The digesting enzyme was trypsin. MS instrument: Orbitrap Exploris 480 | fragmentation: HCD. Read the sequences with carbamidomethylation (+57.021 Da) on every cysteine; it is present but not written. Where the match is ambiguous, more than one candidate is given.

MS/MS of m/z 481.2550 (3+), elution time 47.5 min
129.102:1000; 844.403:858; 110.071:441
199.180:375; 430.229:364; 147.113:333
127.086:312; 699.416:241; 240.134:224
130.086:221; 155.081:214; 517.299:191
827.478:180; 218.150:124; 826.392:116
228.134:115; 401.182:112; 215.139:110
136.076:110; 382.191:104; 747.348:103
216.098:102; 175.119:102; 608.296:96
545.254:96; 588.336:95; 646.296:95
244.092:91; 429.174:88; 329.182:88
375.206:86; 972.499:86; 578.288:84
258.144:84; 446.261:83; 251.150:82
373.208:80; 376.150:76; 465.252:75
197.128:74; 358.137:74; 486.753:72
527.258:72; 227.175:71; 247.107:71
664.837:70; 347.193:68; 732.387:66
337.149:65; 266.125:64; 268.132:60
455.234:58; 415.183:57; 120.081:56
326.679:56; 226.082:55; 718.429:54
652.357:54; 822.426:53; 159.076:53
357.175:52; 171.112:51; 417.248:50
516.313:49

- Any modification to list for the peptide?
  No, none to report.

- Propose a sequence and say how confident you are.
  ILNEKPTTDGPEK
Match probability: 99%

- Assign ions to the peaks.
  129.102 is y1-H2O | 844.403 is y8 | 199.180 is a2 | 430.229 is y4 | 147.113 is y1 | 130.086 is y1-NH3 | 826.392 is y8-H2O | 747.348 is y7 | 608.296 is y11^2 | 545.254 is y5 | 972.499 is y9 | 258.144 is y2-H2O | 373.208 is y3 | 486.753 is y9^2 | 227.175 is b2 | 664.837 is y12^2 | 415.183 is int PTTD | 357.175 is int LNE

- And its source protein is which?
  STE20-like serine/threonine-protein kinase (Slk, O54988), residues 380 to 392.

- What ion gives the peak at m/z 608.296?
  Assignment for m/z 608.296: y11^2, i.e. the last 11 residues (NEKPTTDGPEK), charge 2+.